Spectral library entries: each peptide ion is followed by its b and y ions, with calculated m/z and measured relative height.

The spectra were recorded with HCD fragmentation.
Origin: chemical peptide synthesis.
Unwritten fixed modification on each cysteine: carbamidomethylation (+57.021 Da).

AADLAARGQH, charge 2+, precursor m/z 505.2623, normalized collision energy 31
143.0815	19	b(2)
156.0768	100	y(1)
258.1085	47	b(3)
320.1697	6	y(6) 2+
341.1568	7	y(3)
371.1925	9	b(4)
376.7117	25	y(7) 2+
434.2252	44	y(8) 2+
442.2296	4	b(5)
469.7438	41	y(9) 2+
497.2579	13	y(4)
568.2950	40	y(5)
639.3322	71	y(6)
669.3679	4	b(7)
752.4162	27	y(7)
854.4479	31	b(9)
867.4431	41	y(8)
938.4802	15	y(9)

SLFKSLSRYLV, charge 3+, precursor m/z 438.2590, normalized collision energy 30
201.1234	28	b(2)
348.1918	4	b(3)
476.2867	7	b(4)
483.2926	21	y(8) 2+
550.3348	44	y(4)
556.8268	20	y(9) 2+
563.3188	12	b(5)
637.3668	43	y(5)
676.4028	4	b(6)
750.4509	16	y(6)
763.4349	8	b(7)
837.4828	100	y(7)

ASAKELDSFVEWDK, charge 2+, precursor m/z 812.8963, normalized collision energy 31
147.1128	47	y(1)
159.0764	14	b(2)
230.1135	3	b(3)
262.1397	79	y(2)
358.2085	26	b(4)
448.2191	100	y(3)
475.2349	3	b(9) 2+
487.2511	67	b(5)
524.7691	2	b(10) 2+
577.2617	72	y(4)
589.2904	2	b(11) 2+
600.3351	32	b(6)
676.3301	30	y(5)
698.3432	49	y(11) 2+
715.3621	29	b(7)
733.8618	26	y(12) 2+
777.3777	17	y(13) 2+
802.3941	11	b(8)
823.3985	17	y(6)
910.4305	55	y(7)
949.4625	21	b(9)
1025.4574	58	y(8)
1048.5310	14	b(10)
1138.5415	67	y(9)
1177.5735	18	b(11)
1267.5841	82	y(10)
1363.6528	4	b(12)
1395.6791	11	y(11)
1466.7162	4	y(12)
1478.6798	6	b(13)
1553.7482	1	y(13)